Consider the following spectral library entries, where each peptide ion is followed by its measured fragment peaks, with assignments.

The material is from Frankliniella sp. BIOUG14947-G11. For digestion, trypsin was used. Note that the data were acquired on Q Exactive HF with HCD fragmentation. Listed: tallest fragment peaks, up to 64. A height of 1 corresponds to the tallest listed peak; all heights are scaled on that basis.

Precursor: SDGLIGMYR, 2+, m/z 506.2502
110.071 = 0.067
112.722 = 0.053
120.081 = 0.095
140.143 = 0.148
146.092 = 0.061
146.343 = 0.054
149.045 = 0.164
156.102 = 0.531
157.061 = 0.100
167.055 = 0.456
168.055 = 0.179
169.051 = 0.100
175.071 = 0.115 <a2>
175.119 = 0.125 <y1>
183.148 = 0.058
192.943 = 0.087
203.066 = 0.136 <b2>
205.673 = 0.059
226.567 = 0.058
239.095 = 0.063
240.095 = 0.063
246.241 = 0.056
250.903 = 0.128
258.143 = 0.057
260.087 = 0.295 <b3>
283.176 = 0.078
294.790 = 0.063
299.061 = 0.370
300.061 = 0.443
301.003 = 0.184
301.059 = 0.453
302.058 = 0.385
312.155 = 0.130
327.166 = 0.152
329.182 = 0.171
338.183 = 0.055 <y2>
341.733 = 0.079
345.176 = 0.158 <a4>
346.973 = 0.114
347.972 = 0.166
360.029 = 0.085
361.026 = 0.093
362.025 = 0.121
373.172 = 0.120 <b4>
389.487 = 0.055
401.984 = 0.166
416.037 = 0.087
417.033 = 0.103
418.034 = 0.330
418.994 = 0.372
419.995 = 1.000
472.323 = 0.086
490.055 = 0.082
496.814 = 0.446
501.772 = 0.052
526.243 = 0.506 <y4>
639.326 = 0.557 <y5>
640.613 = 0.058
682.459 = 0.840
809.430 = 0.165 <y7>
818.092 = 0.060
916.759 = 0.061
Confidence: confident

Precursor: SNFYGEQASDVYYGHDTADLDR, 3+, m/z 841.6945
120.081 = 0.281 <immonium F>
136.075 = 0.201 <immonium Y>
157.061 = 0.075
174.087 = 0.043 <a2>
175.119 = 0.214 <y1>
183.113 = 0.049
185.055 = 0.091 <b2-NH3>
200.139 = 0.128
202.082 = 1.000 <b2>
228.134 = 0.072
283.144 = 0.177 <int(FY-CO)>
301.006 = 0.085
304.128 = 0.115
311.138 = 0.061 <int(FY)>
315.129 = 0.062 <int(GEQ)>
321.155 = 0.047 <a3>
332.123 = 0.054 <b3-NH3>
338.182 = 0.067
349.150 = 0.557 <b3>
350.133 = 0.050 <int(YGE)>
403.229 = 0.182 <y3>
466.240 = 0.074
467.192 = 0.146
484.218 = 0.046
537.278 = 0.086
581.758 = 0.049 <y10(2+)>
650.360 = 0.098
663.290 = 0.049 <y11(2+)>
687.291 = 0.049
690.340 = 0.108 <y6>
712.825 = 0.119 <y12(2+)>
727.865 = 0.047
770.338 = 0.063 <y13(2+)>
779.404 = 0.156
800.423 = 0.080
805.370 = 0.138 <y7>
813.854 = 0.252 <y14(2+)>
832.426 = 0.264
836.025 = 0.046 <p-NH3(3+)>
849.371 = 0.312 <y15(2+)>
850.363 = 0.059
892.488 = 0.095
904.394 = 0.055 <y16-H2O(2+)>
904.890 = 0.182 <y16-NH3(2+)>
913.401 = 0.155 <y16(2+)>
942.423 = 0.082 <y8>
968.914 = 0.062 <y17-H2O(2+)>
977.921 = 0.077 <y17(2+)>
997.429 = 0.093 <y18-H2O(2+)>
999.447 = 0.341 <y9>
1006.432 = 0.789 <y18(2+)>
1078.960 = 0.048 <y19-H2O(2+)>
1087.963 = 0.413 <y19(2+)>
1092.599 = 0.081
1161.497 = 0.125 <y20(2+)>
1162.507 = 0.344 <y10>
1223.997 = 0.048
1325.572 = 0.302 <y11>
1383.689 = 0.070
1424.637 = 0.087 <y12>
1454.732 = 0.083
1539.660 = 0.057 <y13>
1626.695 = 0.097 <y14>
1697.727 = 0.050 <y15>
Confidence: confident